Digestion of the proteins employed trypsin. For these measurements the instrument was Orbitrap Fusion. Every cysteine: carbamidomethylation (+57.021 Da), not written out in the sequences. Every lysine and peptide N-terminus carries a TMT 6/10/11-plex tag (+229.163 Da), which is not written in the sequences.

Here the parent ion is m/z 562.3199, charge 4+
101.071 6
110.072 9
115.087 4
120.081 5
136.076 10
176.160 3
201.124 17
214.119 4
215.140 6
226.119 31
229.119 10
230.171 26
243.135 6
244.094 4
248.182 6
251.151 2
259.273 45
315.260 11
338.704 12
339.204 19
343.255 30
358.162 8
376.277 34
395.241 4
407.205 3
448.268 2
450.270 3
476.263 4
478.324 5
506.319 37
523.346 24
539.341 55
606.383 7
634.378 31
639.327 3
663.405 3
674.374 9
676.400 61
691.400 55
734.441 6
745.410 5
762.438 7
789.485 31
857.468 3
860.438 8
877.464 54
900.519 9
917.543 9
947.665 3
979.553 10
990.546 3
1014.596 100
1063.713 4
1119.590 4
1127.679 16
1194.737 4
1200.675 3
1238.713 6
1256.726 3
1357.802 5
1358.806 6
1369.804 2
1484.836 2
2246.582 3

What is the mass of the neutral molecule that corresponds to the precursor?
That works out to 2245.250 Da: (m/z − 1.00728) × 4.

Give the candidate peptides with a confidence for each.
- IYQGADLELPQIHYK | confident

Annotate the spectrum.
imm. Q (101.071), imm. H (110.072), imm. Y (136.076), int. DL-CO (201.124), int. LE-CO (215.140), int. PQ (226.119), int. DL (229.119), intact tag (230.171), int. LE (243.135), int. GAD (244.094), int. IH (251.151), a1+ (315.260), y3++ (338.704), int. LPQ (339.204), b1+ (343.255), int. DLE (358.162), y1+ (376.277), int. PQIH (476.263), a2+ (478.324), b2+ (506.319), y2+ (539.341), a3+ (606.383), b3+ (634.378), int. PQIHY (639.327), a4+ (663.405), b4-NH3+ (674.374), y3+ (676.400), b4+ (691.400), a5+ (734.441), b5-NH3+ (745.410), b5+ (762.438), y4+ (789.485), b6-NH3+ (860.438), b6+ (877.464), y5-NH3+ (900.519), y5+ (917.543), b7+ (990.546), y6+ (1014.596), b8+ (1119.590), y7+ (1127.679), y8-H2O+ (1238.713), y8+ (1256.726), y9+ (1369.804), y10+ (1484.836)

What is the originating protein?
Surfactin synthase subunit 2 (srfAB, Q04747), residues 1201 to 1215.